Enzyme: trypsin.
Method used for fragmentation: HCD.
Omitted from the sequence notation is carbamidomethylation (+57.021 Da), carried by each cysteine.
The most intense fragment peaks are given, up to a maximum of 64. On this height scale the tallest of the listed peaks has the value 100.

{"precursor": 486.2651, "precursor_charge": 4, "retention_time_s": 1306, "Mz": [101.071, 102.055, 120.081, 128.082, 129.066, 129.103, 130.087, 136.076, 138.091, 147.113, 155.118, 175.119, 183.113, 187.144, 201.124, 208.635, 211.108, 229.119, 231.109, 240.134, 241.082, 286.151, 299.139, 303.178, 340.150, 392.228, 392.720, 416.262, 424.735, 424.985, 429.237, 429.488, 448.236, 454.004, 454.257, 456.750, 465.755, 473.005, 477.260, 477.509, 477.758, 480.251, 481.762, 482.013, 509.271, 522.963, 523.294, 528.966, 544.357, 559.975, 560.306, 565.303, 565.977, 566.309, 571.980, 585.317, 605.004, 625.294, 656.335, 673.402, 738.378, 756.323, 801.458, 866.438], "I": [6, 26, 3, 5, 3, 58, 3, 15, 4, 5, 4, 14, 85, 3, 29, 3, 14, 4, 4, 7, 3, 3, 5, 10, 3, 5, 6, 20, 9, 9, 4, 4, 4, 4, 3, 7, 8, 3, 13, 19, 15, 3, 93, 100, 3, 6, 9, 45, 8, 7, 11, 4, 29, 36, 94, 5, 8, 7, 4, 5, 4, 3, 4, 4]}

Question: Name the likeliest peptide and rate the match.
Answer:
- EVEERLQKEQEKLQR [high]

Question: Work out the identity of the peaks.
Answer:
p-NH3++++	482.013
y13+++	571.980
p-H2O++++	481.762
y12+++	528.966
a2	201.124
a1	102.055
y3	416.262
b2-H2O	211.108
y1	175.119
y2	303.178
y7++	465.755
y4	544.357
y14+++	605.004
b5-H2O	625.294
y7-H2O++	456.750
Imm-Q	101.071
y6-NH3++	392.720
y9-NH3++	585.317
y6-H2O++	392.228
y5	673.402
y6	801.458
y13++++	429.237
y13++++ isotope	429.488
y14++++	454.004
b7-H2O	866.438
b2	229.119
b6-H2O	738.378
b3-H2O	340.150
y14++++ isotope	454.257
y3++	208.635
y2-NH3	286.151